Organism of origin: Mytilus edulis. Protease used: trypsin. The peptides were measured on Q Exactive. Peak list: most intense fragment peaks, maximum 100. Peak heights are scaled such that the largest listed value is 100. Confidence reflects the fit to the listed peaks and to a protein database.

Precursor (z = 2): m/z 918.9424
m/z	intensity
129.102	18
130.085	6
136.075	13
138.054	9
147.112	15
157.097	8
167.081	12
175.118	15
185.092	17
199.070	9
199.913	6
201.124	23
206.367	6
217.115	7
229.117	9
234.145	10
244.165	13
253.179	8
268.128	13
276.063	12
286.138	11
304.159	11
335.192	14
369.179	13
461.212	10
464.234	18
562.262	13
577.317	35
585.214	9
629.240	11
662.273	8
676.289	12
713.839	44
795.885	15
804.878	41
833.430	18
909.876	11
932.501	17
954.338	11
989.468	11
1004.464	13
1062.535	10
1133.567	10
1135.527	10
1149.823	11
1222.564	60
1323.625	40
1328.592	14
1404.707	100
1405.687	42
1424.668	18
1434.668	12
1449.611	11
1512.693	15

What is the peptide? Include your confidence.
DLPSTTSENTDVLETSK - 99%

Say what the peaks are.
y11 1222.564; y15^2+ 804.878; y12 1323.625; y5 577.317; a2 201.124; y13 1424.668; y4 464.234; y1-H2O 129.102; y15-H2O^2+ 795.885; y1 147.112; y3 335.192; internal-PST-H2O 268.128; internal-PST 286.138; y9-NH3 989.468; y2 234.145; b2 229.117; y2-NH3 217.115; y1-NH3 130.085

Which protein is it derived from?
Rab9 effector protein with kelch motifs (MEDL_62595, A0A8S3V9R6), residues 306 to 322.

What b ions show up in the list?
b2.